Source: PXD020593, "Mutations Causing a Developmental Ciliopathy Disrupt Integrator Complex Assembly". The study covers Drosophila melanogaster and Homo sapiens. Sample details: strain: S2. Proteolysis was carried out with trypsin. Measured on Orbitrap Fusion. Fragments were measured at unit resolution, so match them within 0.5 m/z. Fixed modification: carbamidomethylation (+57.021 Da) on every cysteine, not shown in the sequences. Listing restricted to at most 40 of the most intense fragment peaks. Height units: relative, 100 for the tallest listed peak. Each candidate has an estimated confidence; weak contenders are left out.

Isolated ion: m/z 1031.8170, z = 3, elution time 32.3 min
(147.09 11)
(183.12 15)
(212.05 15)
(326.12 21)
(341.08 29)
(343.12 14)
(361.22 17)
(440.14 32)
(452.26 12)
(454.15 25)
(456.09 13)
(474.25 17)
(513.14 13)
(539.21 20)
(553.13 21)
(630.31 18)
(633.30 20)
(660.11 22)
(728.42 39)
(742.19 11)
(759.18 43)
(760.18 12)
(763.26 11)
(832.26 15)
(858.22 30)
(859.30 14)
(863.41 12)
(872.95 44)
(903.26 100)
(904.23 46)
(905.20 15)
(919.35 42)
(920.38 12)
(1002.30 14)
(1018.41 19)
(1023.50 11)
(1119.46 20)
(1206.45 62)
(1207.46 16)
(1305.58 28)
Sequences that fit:
1. DVLDHGPETSVDMELPLDQVPNDADIMK (prob. 90%)
Formula: C131H209N33O49S2
Calculated mass: 3092.4318 Da
Source protein: 205 kDa microtubule-associated protein (Map205, P23226)
Location: 345-372
Observed mass: 3092.429 Da
Order taken from the database: D1-E8, T9-D12, M13-E14, P16-Q19, P21-M27
Interpreted peaks:
(147.09 11) [y1]
(183.12 15) [unassigned]
(212.05 15) [unassigned]
(326.12 21) [unassigned]
(341.08 29) [unassigned]
(343.12 14) [unassigned]
(361.22 17) [unassigned]
(440.14 32) [unassigned]
(452.26 12) [y8²⁺]
(454.15 25) [unassigned]
(456.09 13) [unassigned]
(474.25 17) [unassigned]
(513.14 13) [unassigned]
(539.21 20) [unassigned]
(553.13 21) [unassigned]
(630.31 18) [unassigned]
(633.30 20) [b12²⁺]
(660.11 22) [unassigned]
(728.42 39) [y13²⁺]
(742.19 11) [unassigned]
(759.18 43) [unassigned]
(760.18 12) [unassigned]
(763.26 11) [b14²⁺]
(832.26 15) [unassigned]
(858.22 30) [unassigned]
(859.30 14) [unassigned]
(863.41 12) [b8]
(872.95 44) [unassigned]
(903.26 100) [y8]
(904.23 46) [y8 M+1]
(905.20 15) [unassigned]
(919.35 42) [unassigned]
(920.38 12) [unassigned]
(1002.30 14) [y9]
(1018.41 19) [unassigned]
(1023.50 11) [a10]
(1119.46 20) [unassigned]
(1206.45 62) [unassigned]
(1207.46 16) [unassigned]
(1305.58 28) [unassigned]